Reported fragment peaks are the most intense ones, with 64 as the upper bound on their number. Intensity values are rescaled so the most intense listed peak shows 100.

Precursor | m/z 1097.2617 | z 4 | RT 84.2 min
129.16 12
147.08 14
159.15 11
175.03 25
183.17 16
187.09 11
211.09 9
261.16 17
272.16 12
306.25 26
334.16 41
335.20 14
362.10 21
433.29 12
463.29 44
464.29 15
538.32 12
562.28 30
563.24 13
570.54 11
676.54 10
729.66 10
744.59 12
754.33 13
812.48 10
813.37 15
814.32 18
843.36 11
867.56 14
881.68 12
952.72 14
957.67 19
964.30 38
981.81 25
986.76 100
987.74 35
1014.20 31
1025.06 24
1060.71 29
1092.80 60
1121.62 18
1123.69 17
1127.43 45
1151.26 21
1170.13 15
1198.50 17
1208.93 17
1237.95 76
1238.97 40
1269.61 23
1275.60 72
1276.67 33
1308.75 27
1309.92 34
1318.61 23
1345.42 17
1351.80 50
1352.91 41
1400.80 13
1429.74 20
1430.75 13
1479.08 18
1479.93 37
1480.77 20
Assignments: 129.16 [y1-H2O], 147.08 [y1], 159.15 [imm(W)], 187.09 [y2-NH3], 261.16 [y3], 306.25 [a2], 334.16 [b2], 362.10 [y4], 433.29 [y5], 463.29 [b3], 464.29 [b3 isotope], 562.28 [y6 or b4], 676.54 [y7], 729.66 [y13 2+], 843.36 [y15 2+], 964.30 [y17 2+], 986.76 [y27 3+], 1025.06 [y28 3+], 1092.80 [precursor-H2O 4+], 1127.43 [y31 3+], 1151.26 [y21 2+], 1208.93 [y33 3+], 1237.95 [y34 3+], 1275.60 [y35 3+ or b33 3+], 1318.61 [b34 3+], 1351.80 [y24 2+], 1479.08 [y27 2+]
Possible peptides:
- FWEVISDEHGIDPTGTYHGDSDLQLDRISVYYNEATGGK at M+1 85%
- something else 15%
Calculated monoisotopic mass: 4384.0196 Da
Bond coverage: 17 of 38
From protein: Tubulin beta-5 chain (Tubb5, P99024)
Position in protein: 20-58
Protein's organism: Mus musculus
Neutral mass: 4385.018 Da (M+1 peak)
Order not fixed by the main ion series: F1-W2, V4-I5, D7-E8, H9-I11, P13-G15, T16-H18, G19-D22, L23-Q24, L25-D26, R27-Y32, N33-E34

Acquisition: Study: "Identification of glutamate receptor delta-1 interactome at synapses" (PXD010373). Species of origin: Mus musculus. Sample conditions: strain: Swiss; material: brain synaptic membrane fraction; time: postnatal day 15; extract: immunoprecipitation, on-bead tryptic digest. Enzyme: trypsin. How were the spectra acquired? On Orbitrap Fusion Lumos, using HCD. Low-resolution MS/MS; allow 0.5 m/z on fragment masses.